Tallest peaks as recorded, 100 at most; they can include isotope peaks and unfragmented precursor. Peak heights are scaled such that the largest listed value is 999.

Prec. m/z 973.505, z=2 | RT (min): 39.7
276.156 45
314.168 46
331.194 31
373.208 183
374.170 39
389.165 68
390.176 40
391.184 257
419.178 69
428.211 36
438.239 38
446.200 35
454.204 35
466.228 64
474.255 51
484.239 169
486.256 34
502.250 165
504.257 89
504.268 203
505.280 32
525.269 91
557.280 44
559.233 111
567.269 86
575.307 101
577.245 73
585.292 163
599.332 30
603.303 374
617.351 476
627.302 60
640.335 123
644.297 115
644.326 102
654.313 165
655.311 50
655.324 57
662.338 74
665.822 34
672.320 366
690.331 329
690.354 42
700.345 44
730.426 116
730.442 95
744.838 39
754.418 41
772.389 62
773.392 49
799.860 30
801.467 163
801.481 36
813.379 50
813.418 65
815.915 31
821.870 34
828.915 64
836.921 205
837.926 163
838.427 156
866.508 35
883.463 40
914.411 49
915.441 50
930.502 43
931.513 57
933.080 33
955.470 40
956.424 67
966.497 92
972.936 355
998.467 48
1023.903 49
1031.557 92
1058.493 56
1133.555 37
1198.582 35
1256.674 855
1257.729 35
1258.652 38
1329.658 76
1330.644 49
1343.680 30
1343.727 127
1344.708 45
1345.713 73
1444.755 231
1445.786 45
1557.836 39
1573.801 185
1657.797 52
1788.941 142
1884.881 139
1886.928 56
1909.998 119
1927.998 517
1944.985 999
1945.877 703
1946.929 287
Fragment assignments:
* 276.156 = y2
* 391.184 = y3
* 504.268 = y4
* 617.351 = y5
* 730.442 = y6
* 801.467 = y7
* 930.502 = y8
* 1031.557 = y9
* 1256.674 = y11
* 1444.755 = y13
* 1573.801 = y14
* 373.208 = b4
* 502.250 = b5
* 603.303 = b6
* 690.331 = b7
* 915.441 = b9
* 1329.658 = b13
* 486.256 = y4-H2O
* 599.332 = y5-H2O
* 1657.797 = y15-NH3
* 828.915 = y15-H2O^2+
* 484.239 = b5-H2O
* 585.292 = b6-H2O
* 672.320 = b7-H2O
* 998.467 = b10-H2O
* 474.255 = a5
* 575.307 = a6
* 662.338 = a7
* 419.178 = int. TETS
* 640.335 = int. PQTEAI
Top hit: SAITETSPQTEAIIIDEK 99%
Chemical formula: C83H140N20O33
Theoretical neutral mass: 1944.9892 Da
Explained intensity: 42%
Observed mass: 1944.995 Da
Residues whose order the peaks leave open: S1-T4, P8-Q9, E17-K18

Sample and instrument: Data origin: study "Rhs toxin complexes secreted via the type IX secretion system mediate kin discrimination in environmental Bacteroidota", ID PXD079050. The sample was obtained from Chryseobacterium nematophagum. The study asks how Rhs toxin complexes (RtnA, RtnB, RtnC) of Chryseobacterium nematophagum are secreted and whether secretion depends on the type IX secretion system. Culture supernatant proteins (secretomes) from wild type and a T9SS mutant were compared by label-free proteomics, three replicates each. The sample: material: culture supernatant (secreted proteins); genotype: wild type; time: overnight culture; extract: TCA precipitation. Proteins were cut into peptides with trypsin. Instrument of acquisition: timsTOF HT.